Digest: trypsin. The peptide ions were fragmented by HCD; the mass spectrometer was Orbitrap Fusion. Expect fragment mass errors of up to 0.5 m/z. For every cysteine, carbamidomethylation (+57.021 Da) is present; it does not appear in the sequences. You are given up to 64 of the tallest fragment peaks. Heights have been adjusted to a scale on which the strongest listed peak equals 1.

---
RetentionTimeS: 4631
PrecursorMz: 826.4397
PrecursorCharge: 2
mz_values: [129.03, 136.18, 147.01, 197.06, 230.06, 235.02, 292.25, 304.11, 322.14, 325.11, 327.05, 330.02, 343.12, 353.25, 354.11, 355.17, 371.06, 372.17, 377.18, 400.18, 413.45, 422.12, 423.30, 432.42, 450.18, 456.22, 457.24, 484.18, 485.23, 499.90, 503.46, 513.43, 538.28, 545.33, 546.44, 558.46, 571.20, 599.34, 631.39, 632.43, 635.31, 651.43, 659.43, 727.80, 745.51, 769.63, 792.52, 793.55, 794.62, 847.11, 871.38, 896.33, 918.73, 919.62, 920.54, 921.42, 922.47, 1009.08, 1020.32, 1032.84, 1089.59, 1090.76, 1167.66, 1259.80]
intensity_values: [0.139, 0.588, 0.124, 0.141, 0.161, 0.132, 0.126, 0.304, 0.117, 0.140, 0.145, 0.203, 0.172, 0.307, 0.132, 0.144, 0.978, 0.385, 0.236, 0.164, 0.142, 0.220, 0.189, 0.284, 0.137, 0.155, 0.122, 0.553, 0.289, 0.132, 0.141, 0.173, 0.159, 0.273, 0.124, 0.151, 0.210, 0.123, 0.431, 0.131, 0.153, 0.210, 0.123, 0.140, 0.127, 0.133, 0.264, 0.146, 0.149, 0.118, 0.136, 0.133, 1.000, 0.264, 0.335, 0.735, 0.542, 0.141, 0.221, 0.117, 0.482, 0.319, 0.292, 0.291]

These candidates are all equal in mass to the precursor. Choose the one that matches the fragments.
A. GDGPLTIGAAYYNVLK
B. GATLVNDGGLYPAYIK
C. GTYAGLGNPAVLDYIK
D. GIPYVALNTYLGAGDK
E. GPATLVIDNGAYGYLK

C, sequence GTYAGLGNPAVLDYIK. Ion matches (b and y): 4 for A, 5 for B, 11 for C, 1 for D and 4 for E.

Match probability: 0.99
Assignments:
imm Y	136.18
y1	147.01
b3-H2O	304.11
b3	322.14
a5	422.12
b5	450.18
y4	538.28
b6-H2O or y10++	545.33
y5	651.43
y8	918.73
y8 iso1	919.62
y9	1032.84
y10	1089.59
y10 iso1	1090.76
y12	1259.80